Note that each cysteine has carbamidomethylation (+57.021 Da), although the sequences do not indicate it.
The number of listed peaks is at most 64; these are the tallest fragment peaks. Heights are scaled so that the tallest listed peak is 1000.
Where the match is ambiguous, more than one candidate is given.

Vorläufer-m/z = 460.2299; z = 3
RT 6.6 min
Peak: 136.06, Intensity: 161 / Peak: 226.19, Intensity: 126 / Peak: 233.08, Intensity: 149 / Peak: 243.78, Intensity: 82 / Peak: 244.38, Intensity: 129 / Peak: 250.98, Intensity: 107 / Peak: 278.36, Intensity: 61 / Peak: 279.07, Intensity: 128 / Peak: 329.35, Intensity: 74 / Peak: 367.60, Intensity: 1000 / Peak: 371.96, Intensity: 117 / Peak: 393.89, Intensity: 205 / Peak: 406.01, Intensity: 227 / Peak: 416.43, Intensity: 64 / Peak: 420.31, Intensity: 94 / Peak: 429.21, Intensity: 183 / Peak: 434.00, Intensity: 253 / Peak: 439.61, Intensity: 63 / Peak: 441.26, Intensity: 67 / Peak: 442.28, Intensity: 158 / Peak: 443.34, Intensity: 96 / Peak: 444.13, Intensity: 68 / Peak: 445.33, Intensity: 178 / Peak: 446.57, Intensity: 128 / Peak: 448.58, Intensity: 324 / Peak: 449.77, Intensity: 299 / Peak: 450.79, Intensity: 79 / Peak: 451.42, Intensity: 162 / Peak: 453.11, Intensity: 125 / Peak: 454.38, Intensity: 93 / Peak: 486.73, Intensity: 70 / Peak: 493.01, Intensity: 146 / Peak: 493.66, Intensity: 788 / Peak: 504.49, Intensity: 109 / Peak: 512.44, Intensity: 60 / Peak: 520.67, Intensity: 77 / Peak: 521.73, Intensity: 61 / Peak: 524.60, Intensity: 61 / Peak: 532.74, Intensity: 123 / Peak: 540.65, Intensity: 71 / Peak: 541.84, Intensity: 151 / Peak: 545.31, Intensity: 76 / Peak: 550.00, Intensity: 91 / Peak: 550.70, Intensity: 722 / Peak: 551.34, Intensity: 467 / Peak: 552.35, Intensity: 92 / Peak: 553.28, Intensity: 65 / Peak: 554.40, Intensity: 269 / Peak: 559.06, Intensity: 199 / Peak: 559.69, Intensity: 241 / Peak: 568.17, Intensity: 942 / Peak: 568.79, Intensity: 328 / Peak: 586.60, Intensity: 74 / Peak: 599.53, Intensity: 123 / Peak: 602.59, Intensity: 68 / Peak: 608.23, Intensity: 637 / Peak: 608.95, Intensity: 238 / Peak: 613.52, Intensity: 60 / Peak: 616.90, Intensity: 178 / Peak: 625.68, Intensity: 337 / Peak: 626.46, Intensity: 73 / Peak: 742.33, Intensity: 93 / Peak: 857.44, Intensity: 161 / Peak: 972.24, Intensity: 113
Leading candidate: YDDKRGGGSAGAPK
Chance of being right: 99%
Other candidates: nothing close
Modified residues: none
Formula: C57H91N19O21
Error: +3.0 ppm
Intensity explained: 46%
Bonds covered: 8 of 13
Source protein: DEAD-box ATP-dependent RNA helicase CshA (cshA, A0A2T5IF61)
Position in protein: 498-511
Residues whose order the peaks leave open: R5-A10
Peak assignments:
- 136.06: Imm-Y
- 226.19: y2-H2O
- 244.38: y2
- 250.98: a2
- 279.07: b2
- 329.35: y11+++
- 367.60: y12+++
- 416.43: b8-H2O++
- 429.21: y10++
- 454.38: prec-H2O+++
- 493.66: y11++
- 504.49: b10++
- 532.74: b11++
- 550.70: y12++
- 568.17: b12++
- 608.23: y13++
- 616.90: b13++
- 857.44: y10

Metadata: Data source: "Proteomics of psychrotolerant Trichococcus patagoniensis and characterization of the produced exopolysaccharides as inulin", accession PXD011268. Sampled organism(s): Trichococcus patagoniensis. Sample conditions: strain: DSM 18806T; material: cells; treatment: growth at 0 °C; extract: French press lysate, in-gel tryptic digest; fraction: gel slice b. The proteins underwent trypsin digestion. The instrument was LTQ Orbitrap, and the fragmentation method was CID. Expect fragment mass errors of up to 0.5 m/z.